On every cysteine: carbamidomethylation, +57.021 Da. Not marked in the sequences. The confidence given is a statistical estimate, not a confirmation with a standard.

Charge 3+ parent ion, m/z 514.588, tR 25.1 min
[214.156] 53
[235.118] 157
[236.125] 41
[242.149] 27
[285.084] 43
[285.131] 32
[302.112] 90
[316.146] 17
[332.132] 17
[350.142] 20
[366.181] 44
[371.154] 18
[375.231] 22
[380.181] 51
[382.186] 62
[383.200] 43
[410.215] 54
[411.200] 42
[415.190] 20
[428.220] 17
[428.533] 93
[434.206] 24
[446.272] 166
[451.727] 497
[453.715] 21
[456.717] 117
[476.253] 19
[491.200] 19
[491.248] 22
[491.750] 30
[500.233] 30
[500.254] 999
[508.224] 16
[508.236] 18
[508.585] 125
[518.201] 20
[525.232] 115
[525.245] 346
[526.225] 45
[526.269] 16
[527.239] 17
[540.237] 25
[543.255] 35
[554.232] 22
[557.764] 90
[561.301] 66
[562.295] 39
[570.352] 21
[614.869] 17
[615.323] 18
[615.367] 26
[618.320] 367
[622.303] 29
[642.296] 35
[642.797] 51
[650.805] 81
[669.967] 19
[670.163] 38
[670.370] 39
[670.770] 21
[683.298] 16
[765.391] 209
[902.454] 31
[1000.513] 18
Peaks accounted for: 375.231 -> y3, 446.272 -> y4, 561.301 -> y5, 618.320 -> y6, 765.391 -> y7, 383.200 -> y7 2+, 902.454 -> y8, 451.727 -> y8 2+, 500.254 -> y9 2+, 557.764 -> y10 2+, 650.805 -> y11 2+, 434.206 -> y11 3+, 242.149 -> b2, 543.255 -> b4, 491.248 -> y9-H2O 2+, 491.750 -> y9-NH3 2+, 642.296 -> y11-NH3 2+, 410.215 -> b3-H2O, 411.200 -> b3-NH3, 525.245 -> b4-H2O, 526.225 -> b4-NH3, 622.303 -> b5-H2O, 380.181 -> b6-H2O 2+, 453.715 -> b7-H2O 2+, 540.237 -> b9-NH3 2+, 214.156 -> a2, 508.585 -> precursor-H2O 3+, 235.118 -> internal-PH, 302.112 -> internal-WD, 382.186 -> internal-PHF, 554.232 -> internal-PHFGD, 642.797 -> y11-NH3 2+ 13C
Suggested sequence: QIWDPHFGDALSR [near certain, 99%]
Mods: none | Molecular formula: C70H100N20O20 | Cleavages seen: 9 of 12 | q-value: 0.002 | Measured neutral mass: 1540.742 Da

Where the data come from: This one is from Chromera velia. Conditions of this sample: extract: in-gel tryptic digest. The peptides come from proteins digested with trypsin. The measurements were made on timsTOF SCP.